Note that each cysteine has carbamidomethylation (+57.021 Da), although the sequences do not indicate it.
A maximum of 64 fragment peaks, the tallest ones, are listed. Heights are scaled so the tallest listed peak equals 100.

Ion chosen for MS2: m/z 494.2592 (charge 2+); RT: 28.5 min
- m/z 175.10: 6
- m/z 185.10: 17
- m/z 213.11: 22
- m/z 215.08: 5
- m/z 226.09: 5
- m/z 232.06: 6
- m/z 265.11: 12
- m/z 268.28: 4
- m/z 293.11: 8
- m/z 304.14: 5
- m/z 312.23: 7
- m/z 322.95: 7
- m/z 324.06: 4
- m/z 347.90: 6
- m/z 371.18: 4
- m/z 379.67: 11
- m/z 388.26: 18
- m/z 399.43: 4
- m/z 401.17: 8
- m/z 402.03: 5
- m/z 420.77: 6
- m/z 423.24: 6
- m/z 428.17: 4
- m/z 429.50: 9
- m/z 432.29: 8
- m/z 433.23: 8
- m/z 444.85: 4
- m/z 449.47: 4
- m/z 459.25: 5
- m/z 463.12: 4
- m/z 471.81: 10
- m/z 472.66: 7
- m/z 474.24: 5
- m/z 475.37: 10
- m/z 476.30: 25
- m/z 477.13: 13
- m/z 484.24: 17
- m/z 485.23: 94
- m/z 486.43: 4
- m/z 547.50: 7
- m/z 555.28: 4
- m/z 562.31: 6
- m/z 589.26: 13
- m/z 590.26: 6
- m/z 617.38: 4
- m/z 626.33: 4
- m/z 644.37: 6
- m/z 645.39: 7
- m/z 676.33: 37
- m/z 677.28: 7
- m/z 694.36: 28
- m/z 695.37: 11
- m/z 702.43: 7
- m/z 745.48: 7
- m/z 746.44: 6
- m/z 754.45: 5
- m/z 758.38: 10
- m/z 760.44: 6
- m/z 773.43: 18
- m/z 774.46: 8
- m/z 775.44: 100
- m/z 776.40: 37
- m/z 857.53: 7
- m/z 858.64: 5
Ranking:
1. VIVNEEER, probability 0.99
Modifications: none; Molecular formula: C41H70N12O16; Intensity explained: 48%; Protein match: Transcription termination/antitermination protein NusA (nusA, A0A7W0BXF0); Protein positions: 295-302; Precursor neutral mass: 986.504 Da; Residues whose order the peaks leave open: V1-I2
Fragment matches:
- m/z 175.10: 6 [y1]
- m/z 185.10: 17 [a2]
- m/z 213.11: 22 [b2]
- m/z 215.08: 5 [unassigned]
- m/z 226.09: 5 [unassigned]
- m/z 232.06: 6 [unassigned]
- m/z 265.11: 12 [unassigned]
- m/z 268.28: 4 [unassigned]
- m/z 293.11: 8 [unassigned]
- m/z 304.14: 5 [y2]
- m/z 312.23: 7 [b3]
- m/z 322.95: 7 [unassigned]
- m/z 324.06: 4 [unassigned]
- m/z 347.90: 6 [unassigned]
- m/z 371.18: 4 [unassigned]
- m/z 379.67: 11 [unassigned]
- m/z 388.26: 18 [y6^2]
- m/z 399.43: 4 [unassigned]
- m/z 401.17: 8 [unassigned]
- m/z 402.03: 5 [unassigned]
- m/z 420.77: 6 [unassigned]
- m/z 423.24: 6 [unassigned]
- m/z 428.17: 4 [unassigned]
- m/z 429.50: 9 [unassigned]
- m/z 432.29: 8 [unassigned]
- m/z 433.23: 8 [unassigned]
- m/z 444.85: 4 [unassigned]
- m/z 449.47: 4 [unassigned]
- m/z 459.25: 5 [unassigned]
- m/z 463.12: 4 [unassigned]
- m/z 471.81: 10 [unassigned]
- m/z 472.66: 7 [unassigned]
- m/z 474.24: 5 [unassigned]
- m/z 475.37: 10 [unassigned]
- m/z 476.30: 25 [unassigned]
- m/z 477.13: 13 [unassigned]
- m/z 484.24: 17 [unassigned]
- m/z 485.23: 94 [parent-H2O^2]
- m/z 486.43: 4 [unassigned]
- m/z 547.50: 7 [unassigned]
- m/z 555.28: 4 [b5]
- m/z 562.31: 6 [y4]
- m/z 589.26: 13 [unassigned]
- m/z 590.26: 6 [unassigned]
- m/z 617.38: 4 [unassigned]
- m/z 626.33: 4 [unassigned]
- m/z 644.37: 6 [unassigned]
- m/z 645.39: 7 [unassigned]
- m/z 676.33: 37 [y5]
- m/z 677.28: 7 [y5 iso1]
- m/z 694.36: 28 [unassigned]
- m/z 695.37: 11 [unassigned]
- m/z 702.43: 7 [unassigned]
- m/z 745.48: 7 [unassigned]
- m/z 746.44: 6 [unassigned]
- m/z 754.45: 5 [unassigned]
- m/z 758.38: 10 [y6-NH3]
- m/z 760.44: 6 [unassigned]
- m/z 773.43: 18 [unassigned]
- m/z 774.46: 8 [unassigned]
- m/z 775.44: 100 [y6]
- m/z 776.40: 37 [y6 iso1]
- m/z 857.53: 7 [unassigned]
- m/z 858.64: 5 [unassigned]

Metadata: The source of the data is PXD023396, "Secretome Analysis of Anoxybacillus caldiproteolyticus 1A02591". Species of origin: Thermaerobacillus caldiproteolyticus. Conditions of this sample: strain: 1A02591; material: culture supernatant (secretome); medium: casein medium (0.3% casein, 0.2% yeast extract, artificial seawater, pH 7.5); time: 12 h growth at 55°C; extract: TCA/acetone precipitated proteins, trypsin digest; genome: JAEILW000000000. Enzymatic digestion was performed using trypsin. Fragmentation by CID; spectra measured on LTQ Orbitrap Elite. The fragment scans are low resolution (about ±0.5 m/z).